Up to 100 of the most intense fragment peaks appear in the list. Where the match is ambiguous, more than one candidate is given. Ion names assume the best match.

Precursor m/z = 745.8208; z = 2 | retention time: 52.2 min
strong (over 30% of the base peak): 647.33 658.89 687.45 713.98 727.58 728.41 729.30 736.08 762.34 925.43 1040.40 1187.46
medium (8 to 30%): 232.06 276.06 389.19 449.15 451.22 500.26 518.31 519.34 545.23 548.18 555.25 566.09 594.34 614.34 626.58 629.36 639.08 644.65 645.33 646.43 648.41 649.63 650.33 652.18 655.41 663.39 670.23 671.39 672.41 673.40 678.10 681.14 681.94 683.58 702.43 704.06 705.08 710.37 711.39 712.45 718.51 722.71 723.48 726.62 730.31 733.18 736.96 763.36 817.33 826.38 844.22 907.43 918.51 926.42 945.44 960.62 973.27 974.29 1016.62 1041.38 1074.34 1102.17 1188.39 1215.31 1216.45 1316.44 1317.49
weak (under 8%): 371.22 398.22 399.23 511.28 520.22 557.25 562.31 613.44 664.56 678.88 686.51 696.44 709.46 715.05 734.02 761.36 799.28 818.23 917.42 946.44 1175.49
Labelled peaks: 451.22 is y_4 | 566.09 is y_5 +D | 844.22 is y_7 +DY | 973.27 is y_8 +E | 1215.31 is y_10 +LE | 672.41 is y_11^2 +K | 276.06 is b_2 +FK | 389.19 is b_3 +L | 518.31 is b_4 +E | 647.33 is b_5 +E | 762.34 is b_6 +D | 925.43 is b_7 +Y | 1040.40 is b_8 +D | 1187.46 is b_9 +M[+15.9949] | 1316.44 is b_10 +E | 658.89 is b_10^2 | 687.45 is b_11^2 +G | 548.18 is y_5-H2O | 371.22 is b_3-H2O | 500.26 is b_4-H2O | 629.36 is b_5-H2O | 907.43 is b_7-H2O | 519.34 is b_4 13C | 648.41 is b_5 13C | 763.36 is b_6 13C | 926.42 is b_7 13C | 974.29 is y_8 13C | 1041.38 is b_8 13C | 1188.39 is b_9 13C | 1216.45 is y_10 13C | 1317.49 is b_10 13C
Top candidate: FKLEEDYDM[+15.9949]EGV
Match probability: 99%
Modifications: oxidation on M9
Formula: C65H95N13O25S
Monoisotopic mass: 1489.6283 Da
Precursor mass error: -0.8 ppm
Intensity explained: 42%
Cleavages seen: 11 of 11
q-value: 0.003
Measured neutral mass: 1489.627 Da
Cleavage: one end was not made by the enzyme

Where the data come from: The digestion used trypsin. The fragmentation method was CID, and the measurements were made on LTQ Orbitrap Velos. Fragment m/z values are accurate only to about 0.5.